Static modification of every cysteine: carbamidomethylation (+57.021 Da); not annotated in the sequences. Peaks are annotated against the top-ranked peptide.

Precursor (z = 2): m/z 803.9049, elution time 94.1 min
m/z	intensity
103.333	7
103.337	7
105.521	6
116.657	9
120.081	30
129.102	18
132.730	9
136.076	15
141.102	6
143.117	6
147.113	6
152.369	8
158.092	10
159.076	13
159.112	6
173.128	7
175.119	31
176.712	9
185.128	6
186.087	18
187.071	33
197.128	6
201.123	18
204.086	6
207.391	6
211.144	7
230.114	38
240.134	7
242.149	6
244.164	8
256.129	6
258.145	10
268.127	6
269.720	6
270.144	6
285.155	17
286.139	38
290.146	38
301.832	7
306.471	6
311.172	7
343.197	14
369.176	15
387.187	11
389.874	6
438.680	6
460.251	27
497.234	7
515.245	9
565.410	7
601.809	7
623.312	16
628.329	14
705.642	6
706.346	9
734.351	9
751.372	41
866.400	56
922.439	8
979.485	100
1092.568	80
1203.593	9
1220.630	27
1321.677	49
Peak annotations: 175.119 y1 +R, 290.146 y2 +D, 460.251 y4 +GI, 623.312 y5 +Y, 751.372 y6 +Q, 866.400 y7 +D, 979.485 y8 +I, 1092.568 y9 +I, 1220.630 y10 +Q, 1321.677 y11 +T, 187.071 b2 +N[Deamidated]A, 286.139 b3 +V, 387.187 b4 +T, 515.245 b5 +Q, 628.329 b6 +I, 158.092 y1-NH3, 734.351 y6-NH3, 1203.593 y10-NH3, 601.809 y10-H2O++, 268.127 b3-H2O, 369.176 b4-H2O, 497.234 b5-H2O, 159.076 a2, 258.145 a3, 173.128 internal-VT-CO, 201.123 internal-VT, 230.114 internal-TQ, 242.149 internal-QI, 343.197 internal-TQI, 136.076 imm(Y)
Shortlist:
1. N[Deamidated]AVTQIIDQYGIDR [98%]
Modifications: deamidation on N1 | Formula: C69H111N19O25 | Calculated mass: 1605.7999 Da | Precursor error: -2.9 ppm | Cleavages seen: 11 of 13 | Organism: Stylophora pistillata | Neutral mass: 1605.795 Da | Order not shown by the fragments: N1-A2, G11-I12

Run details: The sample was sourced from Stylophora pistillata. Experimental condition: material: skeleton (cleaned skeletal powder); treatment: BS3 cross-linking; extract: EDTA-soluble skeletal organic matrix. Protease used: trypsin. Measured on Q Exactive HF.